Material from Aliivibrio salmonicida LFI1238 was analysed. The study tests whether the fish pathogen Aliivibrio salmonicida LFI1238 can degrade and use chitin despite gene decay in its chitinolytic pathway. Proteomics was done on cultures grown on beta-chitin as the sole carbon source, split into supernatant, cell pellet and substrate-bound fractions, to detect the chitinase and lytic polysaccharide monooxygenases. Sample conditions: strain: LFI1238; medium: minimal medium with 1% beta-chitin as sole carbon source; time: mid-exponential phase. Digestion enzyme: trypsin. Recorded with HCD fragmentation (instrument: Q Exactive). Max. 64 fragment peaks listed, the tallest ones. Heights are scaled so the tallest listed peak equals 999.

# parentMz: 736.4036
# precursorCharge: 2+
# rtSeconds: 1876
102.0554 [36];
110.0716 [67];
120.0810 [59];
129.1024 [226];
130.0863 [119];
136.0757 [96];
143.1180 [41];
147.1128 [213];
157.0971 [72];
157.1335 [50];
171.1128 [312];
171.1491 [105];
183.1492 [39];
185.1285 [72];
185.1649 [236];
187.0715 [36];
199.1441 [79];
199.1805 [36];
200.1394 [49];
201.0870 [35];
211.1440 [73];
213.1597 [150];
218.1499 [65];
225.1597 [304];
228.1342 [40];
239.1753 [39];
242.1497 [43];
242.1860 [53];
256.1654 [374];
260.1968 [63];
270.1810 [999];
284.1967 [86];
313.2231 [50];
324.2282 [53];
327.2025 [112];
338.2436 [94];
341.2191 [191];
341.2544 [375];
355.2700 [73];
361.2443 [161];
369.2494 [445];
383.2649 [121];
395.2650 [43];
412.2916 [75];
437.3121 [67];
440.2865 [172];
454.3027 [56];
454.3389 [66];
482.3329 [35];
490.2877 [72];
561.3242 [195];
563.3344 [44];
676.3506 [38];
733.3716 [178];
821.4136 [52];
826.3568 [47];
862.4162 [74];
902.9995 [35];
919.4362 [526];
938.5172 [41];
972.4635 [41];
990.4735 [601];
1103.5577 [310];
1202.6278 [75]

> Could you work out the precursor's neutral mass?
Taking the proton mass 1.00728 off the m/z and then multiplying by 2 gives 1470.793 Da.

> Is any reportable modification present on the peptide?
Nope.

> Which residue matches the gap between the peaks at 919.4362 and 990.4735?
Taking the difference yields 71.0373, in agreement with alanine (A), residue mass 71.0371.

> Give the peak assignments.
ion	m/z
E immonium	102.06
y1-H2O	129.10
y1-NH3	130.09
a2	143.12
y1	147.11
int(GV)	157.10
int(IA-CO)	157.13
b2	171.11
int(VV-CO)	171.15
int(IA)	185.13
int(VI-CO)	185.16
int(GE)	187.07
int(VV)	199.14
int(AE)	201.09
int(VI)	213.16
int(IAG)	242.15
a3	242.19
int(GVV)	256.17
y2	260.20
b3	270.18
int(VIA)	284.20
int(VIAG)	341.22
a4	341.25
y3	361.24
b4	369.25
int(VVIA)	383.26
a5	454.34
b5	482.33
y4	490.29
y5	561.32
y6	676.35
y7	733.37
y8	862.42
y9	919.44
y10-H2O	972.46
y10	990.47
y11	1103.56
y12	1202.63

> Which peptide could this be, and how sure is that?
IGVVIAGEGDAETLK (confident, 99%)

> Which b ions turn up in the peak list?
b2, b3, b4 and b5.